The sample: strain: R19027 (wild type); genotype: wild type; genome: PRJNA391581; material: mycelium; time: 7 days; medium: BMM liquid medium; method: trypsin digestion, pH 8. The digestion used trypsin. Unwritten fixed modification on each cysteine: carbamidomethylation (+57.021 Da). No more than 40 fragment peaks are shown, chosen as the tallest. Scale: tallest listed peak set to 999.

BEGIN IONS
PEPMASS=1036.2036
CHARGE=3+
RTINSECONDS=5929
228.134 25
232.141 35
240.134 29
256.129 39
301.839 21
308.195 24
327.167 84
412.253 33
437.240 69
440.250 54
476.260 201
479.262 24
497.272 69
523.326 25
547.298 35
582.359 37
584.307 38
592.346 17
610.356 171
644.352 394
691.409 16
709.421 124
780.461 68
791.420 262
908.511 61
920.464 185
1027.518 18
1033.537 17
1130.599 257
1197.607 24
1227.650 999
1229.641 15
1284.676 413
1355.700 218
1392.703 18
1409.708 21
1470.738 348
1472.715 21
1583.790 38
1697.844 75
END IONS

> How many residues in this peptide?
Its length is 32 residues.

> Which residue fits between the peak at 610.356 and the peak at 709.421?
Peak-to-peak difference 99.065; matches valine (V), residue mass 99.068.

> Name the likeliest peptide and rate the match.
{"SPAALGIVAQSSNGGVNIDAGPPIEFPAPFGR": 0.99}

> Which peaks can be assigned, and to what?
y11 at 1227.650, y12 at 1284.676, y6 at 644.352, y14 at 1470.738, y7 at 791.420, y10 at 1130.599, y13 at 1355.700, y4 at 476.260, y8 at 920.464, b7 at 610.356, b8 at 709.421, b4 at 327.167, int. PPIE at 437.240, b6 at 497.272, b9 at 780.461, b10 at 908.511, b5 at 440.250, b3 at 256.129, int. PPIEF at 584.307, a7 at 582.359, y2 at 232.141, y5 at 547.298, a5 at 412.253, int. PAA at 240.134, int. PAALGI at 523.326, a3 at 228.134, int. PPI at 308.195, b6-H2O at 479.262, b16-NH3 at 1392.703, y9 at 1033.537, b7-H2O at 592.346, b8-H2O at 691.409